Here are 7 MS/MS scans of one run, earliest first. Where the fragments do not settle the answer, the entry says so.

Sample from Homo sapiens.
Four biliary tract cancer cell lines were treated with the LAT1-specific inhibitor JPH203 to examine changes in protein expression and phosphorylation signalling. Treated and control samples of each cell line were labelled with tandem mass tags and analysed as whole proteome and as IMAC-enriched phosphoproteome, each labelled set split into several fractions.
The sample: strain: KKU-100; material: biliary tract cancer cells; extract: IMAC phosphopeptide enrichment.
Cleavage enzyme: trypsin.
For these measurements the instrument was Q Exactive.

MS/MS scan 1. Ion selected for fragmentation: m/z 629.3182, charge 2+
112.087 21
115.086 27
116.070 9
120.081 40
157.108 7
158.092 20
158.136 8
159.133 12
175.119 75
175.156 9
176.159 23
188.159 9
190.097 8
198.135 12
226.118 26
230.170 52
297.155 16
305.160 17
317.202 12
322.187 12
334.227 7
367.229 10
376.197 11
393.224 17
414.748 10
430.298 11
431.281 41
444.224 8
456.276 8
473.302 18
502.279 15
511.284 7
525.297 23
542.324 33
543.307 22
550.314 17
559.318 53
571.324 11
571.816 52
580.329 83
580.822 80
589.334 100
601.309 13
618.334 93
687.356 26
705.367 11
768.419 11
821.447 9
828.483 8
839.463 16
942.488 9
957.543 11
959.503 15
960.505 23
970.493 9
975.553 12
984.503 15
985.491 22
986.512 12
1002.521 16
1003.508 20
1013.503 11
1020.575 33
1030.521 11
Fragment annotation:
mz,ion
175.119,y1 +R
322.187,y2 +F
393.224,y3 +A
618.334,y5 +PQ
317.202,b1 +[+229.1629]-S
473.302,b2 +R
157.108,y1-H2O
158.092,y1-NH3
305.160,y2-NH3
376.197,y3-NH3
601.309,y5-NH3
687.356,y6-H3PO4
456.276,b2-NH3
542.324,b3-H3PO4
580.329,precursor-H3PO4^2
297.155,int PQA
444.224,int PQAF
112.087,R-NH3 immonium
120.081,F immonium
230.170,cleaved tag
Sequence: [+229.1629]-SRS[+79.9663]PQAFR (firm)
Mass error: -0.9 ppm
Explained intensity: 40%

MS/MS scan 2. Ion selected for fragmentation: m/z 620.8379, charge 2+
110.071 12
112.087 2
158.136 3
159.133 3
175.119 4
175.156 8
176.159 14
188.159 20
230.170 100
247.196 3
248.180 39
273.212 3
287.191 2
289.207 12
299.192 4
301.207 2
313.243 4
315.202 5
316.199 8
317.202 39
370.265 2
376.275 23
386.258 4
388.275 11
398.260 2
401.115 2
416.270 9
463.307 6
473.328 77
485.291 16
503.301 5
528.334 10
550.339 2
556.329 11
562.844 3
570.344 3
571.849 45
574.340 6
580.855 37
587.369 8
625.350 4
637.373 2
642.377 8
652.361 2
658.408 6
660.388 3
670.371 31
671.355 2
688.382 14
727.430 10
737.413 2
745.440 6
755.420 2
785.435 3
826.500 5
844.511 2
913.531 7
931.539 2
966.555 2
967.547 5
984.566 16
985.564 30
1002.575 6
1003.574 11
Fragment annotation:
mz,ion
376.275,y1 +K[+229.1629]
473.328,y2 +P
587.369,y3 +N
658.408,y4 +A
317.202,b1 +[+229.1629]-S
416.270,b2 +V
570.344,y3-NH3
727.430,y5-H3PO4
826.500,y6-H3PO4
398.260,b2-H2O
485.291,b3-H3PO4
556.329,b4-H3PO4
670.371,b5-H3PO4
289.207,a1
388.275,a2
571.849,precursor-H3PO4^2
230.170,cleaved tag
Sequence: [+229.1629]-SVS[+79.9663]ANPK[+229.1629] (firm)
Mass error: -1.4 ppm
Explained intensity: 54%

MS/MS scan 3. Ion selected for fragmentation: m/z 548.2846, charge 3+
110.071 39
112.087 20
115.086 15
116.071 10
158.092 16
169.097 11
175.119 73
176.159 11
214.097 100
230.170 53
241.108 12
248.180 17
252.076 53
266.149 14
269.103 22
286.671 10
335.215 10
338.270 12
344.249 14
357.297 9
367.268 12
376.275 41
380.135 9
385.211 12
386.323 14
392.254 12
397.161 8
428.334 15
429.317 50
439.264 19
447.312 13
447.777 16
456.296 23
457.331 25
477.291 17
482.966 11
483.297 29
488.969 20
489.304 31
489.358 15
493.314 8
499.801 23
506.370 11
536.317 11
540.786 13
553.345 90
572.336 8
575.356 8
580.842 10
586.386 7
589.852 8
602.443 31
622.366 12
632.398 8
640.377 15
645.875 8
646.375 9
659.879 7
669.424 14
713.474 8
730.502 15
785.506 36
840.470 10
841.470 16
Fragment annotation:
mz,ion
175.119,y1 +R
456.296,y4 +PAI
553.345,y5 +P
586.386,b3 +[+229.1629]-RSL
158.092,y1-NH3
439.264,y4-NH3
536.317,y5-NH3
622.366,y6-H3PO4
669.424,b4-H3PO4
335.215,b4-H3PO4^2
266.149,int PPA
112.087,R-NH3 immonium
230.170,cleaved tag
Sequence: [+229.1629]-RSLT[+79.9663]RS[+79.9663]PPAIR (good) or [+229.1629]-RS[+79.9663]LTRS[+79.9663]PPAIR (speculative)
Localization is not certain.
Mass error: -0.0 ppm
Explained intensity: 28%

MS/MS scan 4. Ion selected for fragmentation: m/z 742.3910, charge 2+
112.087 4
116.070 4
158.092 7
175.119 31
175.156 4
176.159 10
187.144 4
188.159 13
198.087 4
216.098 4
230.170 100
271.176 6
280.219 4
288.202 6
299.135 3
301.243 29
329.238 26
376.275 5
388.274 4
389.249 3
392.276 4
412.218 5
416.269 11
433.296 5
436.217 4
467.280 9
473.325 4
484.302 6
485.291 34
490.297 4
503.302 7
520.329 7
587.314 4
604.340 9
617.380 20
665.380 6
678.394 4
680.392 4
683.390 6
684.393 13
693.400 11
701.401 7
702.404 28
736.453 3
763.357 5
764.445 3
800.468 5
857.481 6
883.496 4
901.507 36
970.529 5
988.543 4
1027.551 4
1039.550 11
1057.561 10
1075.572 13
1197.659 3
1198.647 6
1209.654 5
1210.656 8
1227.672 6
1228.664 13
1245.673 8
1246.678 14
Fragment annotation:
mz,ion
175.119,y1 +R
288.202,y2 +L
389.249,y3 +T
490.297,y4 +T
604.340,y5 +N
901.507,y8 +PTV
329.238,b1 +[+229.1629]-V
416.269,b2 +S
158.092,y1-NH3
271.176,y2-NH3
587.314,y5-NH3
883.496,y8-H2O
970.529,y9-H3PO4
1057.561,y10-H3PO4
485.291,b3-H3PO4
683.390,b5-H3PO4
763.357,b5-H2O
301.243,a1
388.274,a2
693.400,precursor-H3PO4^2
412.218,int PTVN
112.087,R-NH3 immonium
230.170,cleaved tag
Sequence: [+229.1629]-VSS[+79.9663]PTVNTTLR (firm)
Mass error: +1.9 ppm
Explained intensity: 55%

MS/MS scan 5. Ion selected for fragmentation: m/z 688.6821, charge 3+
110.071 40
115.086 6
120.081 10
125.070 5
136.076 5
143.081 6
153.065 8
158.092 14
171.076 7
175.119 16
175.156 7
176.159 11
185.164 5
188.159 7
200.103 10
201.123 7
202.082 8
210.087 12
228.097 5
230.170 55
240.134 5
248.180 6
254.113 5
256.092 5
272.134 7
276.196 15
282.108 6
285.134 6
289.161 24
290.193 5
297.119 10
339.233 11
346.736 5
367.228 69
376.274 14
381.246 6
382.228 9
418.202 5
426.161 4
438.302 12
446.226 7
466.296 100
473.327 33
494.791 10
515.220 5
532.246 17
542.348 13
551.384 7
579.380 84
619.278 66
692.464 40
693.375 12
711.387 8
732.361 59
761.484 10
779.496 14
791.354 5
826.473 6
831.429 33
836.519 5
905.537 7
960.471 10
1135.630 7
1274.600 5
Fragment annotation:
mz,ion
175.119,y1 +R
289.161,y3 +GG
418.202,y4 +E
532.246,y5 +N
619.278,y6 +S
732.361,y7 +I
831.429,y8 +V
960.471,y9 +E
367.228,b1 +[+229.1629]-H
466.296,b2 +V
579.380,b3 +I
290.193,b3^2
692.464,b4 +L
346.736,b4^2
779.496,b5 +S
836.519,b6 +G
158.092,y1-NH3
272.134,y3-NH3
515.220,y5-NH3
1274.600,y13-H3PO4
791.354,y15-NH3^2
761.484,b5-H2O
381.246,b5-H2O^2
905.537,b7-H3PO4
1135.630,b9-H3PO4
339.233,a1
438.302,a2
551.384,a3
201.123,int LS
202.082,int SN
110.071,H immonium
230.170,cleaved tag
Sequence: [+229.1629]-HVILSGS[+79.9663]TEVISNEGGR (tentative) or [+229.1629]-HVILSGST[+79.9663]EVISNEGGR (tentative)
Localization is not certain.

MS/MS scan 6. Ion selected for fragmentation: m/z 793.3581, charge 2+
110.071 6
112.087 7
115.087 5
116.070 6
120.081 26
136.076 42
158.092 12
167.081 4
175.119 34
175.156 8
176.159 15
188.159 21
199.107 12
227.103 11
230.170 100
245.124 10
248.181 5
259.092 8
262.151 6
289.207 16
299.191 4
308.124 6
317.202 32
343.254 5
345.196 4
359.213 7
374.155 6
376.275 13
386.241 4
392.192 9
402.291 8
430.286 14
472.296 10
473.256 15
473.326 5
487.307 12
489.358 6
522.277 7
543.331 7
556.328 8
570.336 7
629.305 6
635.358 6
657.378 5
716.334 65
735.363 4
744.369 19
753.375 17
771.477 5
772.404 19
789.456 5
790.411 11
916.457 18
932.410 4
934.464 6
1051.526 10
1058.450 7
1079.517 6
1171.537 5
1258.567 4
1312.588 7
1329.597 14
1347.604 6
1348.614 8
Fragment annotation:
mz,ion
175.119,y1 +R
262.151,y2 +S
629.305,y5 +GYF
716.334,y6 +S
932.410,y8 +TD
317.202,b1 +[+229.1629]-S
430.286,b2 +L
487.307,b3 +G
158.092,y1-NH3
245.124,y2-NH3
392.192,y3-NH3
1058.450,y10-H3PO4
1171.537,y11-H3PO4
556.328,b4-H3PO4
657.378,b5-H3PO4
772.404,b6-H3PO4
916.457,b8-H3PO4
1079.517,b9-H3PO4
289.207,a1
402.291,a2
744.369,precursor-H3PO4^2
308.124,int SGY
112.087,R-NH3 immonium
120.081,F immonium
136.076,Y immonium
230.170,cleaved tag
Sequence: [+229.1629]-SLGS[+79.9663]TDSGYFSR (good)
Mass error: -0.5 ppm
Explained intensity: 62%

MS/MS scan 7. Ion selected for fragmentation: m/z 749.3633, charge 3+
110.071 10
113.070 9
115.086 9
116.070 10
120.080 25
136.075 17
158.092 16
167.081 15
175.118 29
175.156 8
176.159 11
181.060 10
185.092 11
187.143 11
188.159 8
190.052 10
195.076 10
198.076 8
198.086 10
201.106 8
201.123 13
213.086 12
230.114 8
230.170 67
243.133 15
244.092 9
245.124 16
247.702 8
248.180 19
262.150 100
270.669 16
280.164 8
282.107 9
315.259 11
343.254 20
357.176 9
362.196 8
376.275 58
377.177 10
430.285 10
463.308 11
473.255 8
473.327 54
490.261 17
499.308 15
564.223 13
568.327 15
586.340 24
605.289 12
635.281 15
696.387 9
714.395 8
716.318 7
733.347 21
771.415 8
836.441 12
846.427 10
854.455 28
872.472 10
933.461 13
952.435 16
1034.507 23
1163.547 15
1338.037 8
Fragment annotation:
mz,ion
175.118,y1 +R
262.150,y2 +S
377.177,y3 +D
490.261,y4 +I
605.289,y5 +D
733.347,y6 +Q
846.427,y7 +L
933.461,y8 +S
1034.507,y9 +T
1163.547,y10 +E
635.281,y17^3
343.254,b1 +[+229.1629]-L
430.285,b2 +S
158.092,y1-NH3
245.124,y2-NH3
716.318,y6-NH3
499.308,b3-H3PO4
586.340,b4-H3PO4
714.395,b5-H3PO4
771.415,b6-H3PO4
872.472,b7-H3PO4
315.259,a1
357.176,int LQD
230.170,cleaved tag
Sequence: [+229.1629]-LSS[+79.9663]SQGTIETSLQDIDSR (tentative) or [+229.1629]-LSSS[+79.9663]QGTIETSLQDIDSR (speculative)
Localization is not certain.